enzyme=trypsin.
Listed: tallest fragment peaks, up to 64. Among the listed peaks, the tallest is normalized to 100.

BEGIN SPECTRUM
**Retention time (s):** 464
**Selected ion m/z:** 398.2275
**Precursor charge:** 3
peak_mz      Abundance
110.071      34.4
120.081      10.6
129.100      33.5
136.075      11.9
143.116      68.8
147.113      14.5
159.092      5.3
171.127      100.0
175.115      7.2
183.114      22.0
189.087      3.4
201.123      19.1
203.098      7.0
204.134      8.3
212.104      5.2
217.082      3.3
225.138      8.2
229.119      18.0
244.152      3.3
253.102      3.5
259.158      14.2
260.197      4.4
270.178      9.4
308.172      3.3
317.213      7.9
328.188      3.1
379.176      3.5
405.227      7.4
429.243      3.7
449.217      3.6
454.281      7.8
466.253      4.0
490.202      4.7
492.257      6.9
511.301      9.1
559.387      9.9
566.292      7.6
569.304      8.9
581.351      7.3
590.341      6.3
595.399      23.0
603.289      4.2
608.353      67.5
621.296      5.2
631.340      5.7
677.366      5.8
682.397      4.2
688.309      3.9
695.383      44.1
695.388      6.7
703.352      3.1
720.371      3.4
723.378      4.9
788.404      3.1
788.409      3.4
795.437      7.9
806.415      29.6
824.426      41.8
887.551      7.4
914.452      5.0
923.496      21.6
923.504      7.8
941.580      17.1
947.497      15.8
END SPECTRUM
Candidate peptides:
1) VAVVESPGHLGK 99%
Mods: none; Formula: C53H89N15O16; Theoretical neutral mass: 1191.6612 Da; Precursor error: -0.4 ppm; Cleavages seen: 8 of 11; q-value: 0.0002; Precursor neutral mass: 1191.661 Da; Residues the ladder does not order: V1-V3, H9-L10
Assigned peaks: 110.071 -> immonium H | 143.116 -> a2 | 147.113 -> y1 | 189.087 -> int ES-CO | 201.123 -> int VE-CO | 204.134 -> y2 | 217.082 -> int ES | 229.119 -> int VE | 270.178 -> b3 | 308.172 -> int GHL | 328.188 -> int VVE | 405.227 -> int PGHL | 454.281 -> y4 | 511.301 -> y5 | 608.353 -> y6 | 677.366 -> y7-H2O | 695.383 -> y7 | 806.415 -> y8-H2O | 824.426 -> y8 | 923.496 -> y9